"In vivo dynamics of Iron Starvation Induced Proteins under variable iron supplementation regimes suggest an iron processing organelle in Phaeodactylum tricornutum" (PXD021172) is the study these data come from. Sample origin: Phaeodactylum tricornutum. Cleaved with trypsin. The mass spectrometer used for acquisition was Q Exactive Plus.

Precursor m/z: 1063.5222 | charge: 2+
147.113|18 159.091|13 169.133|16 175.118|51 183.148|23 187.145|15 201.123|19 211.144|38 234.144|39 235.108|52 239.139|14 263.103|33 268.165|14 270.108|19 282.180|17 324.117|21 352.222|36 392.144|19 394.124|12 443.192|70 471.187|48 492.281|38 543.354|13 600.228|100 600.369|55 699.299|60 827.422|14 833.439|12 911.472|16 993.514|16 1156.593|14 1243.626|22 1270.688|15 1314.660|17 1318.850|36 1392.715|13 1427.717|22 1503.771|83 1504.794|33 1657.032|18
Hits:
1. (pyro)-QPDFEVLASYETYGPLVSK: confident
PTMs: cyclisation to pyroglutamate on the N-terminus
Mass error: +2.0 ppm
Explained intensity: 46%
Cleavages seen: 12 of 18
Protein's organism: Phaeodactylum tricornutum
Precursor neutral mass: 2125.030 Da
Residues the ladder does not order: Q1-D3, E11-Y13, P15-V17
Explained peaks:
* 147.113 = y1
* 234.144 = y2
* 543.354 = y5
* 600.369 = y6
* 993.514 = y9
* 1156.593 = y10
* 1243.626 = y11
* 1314.660 = y12
* 1427.717 = y13
* 324.117 = b3
* 471.187 = b4
* 600.228 = b5
* 699.299 = b6
* 443.192 = a4
* 268.165 = int. GPL
* 392.144 = int. DFE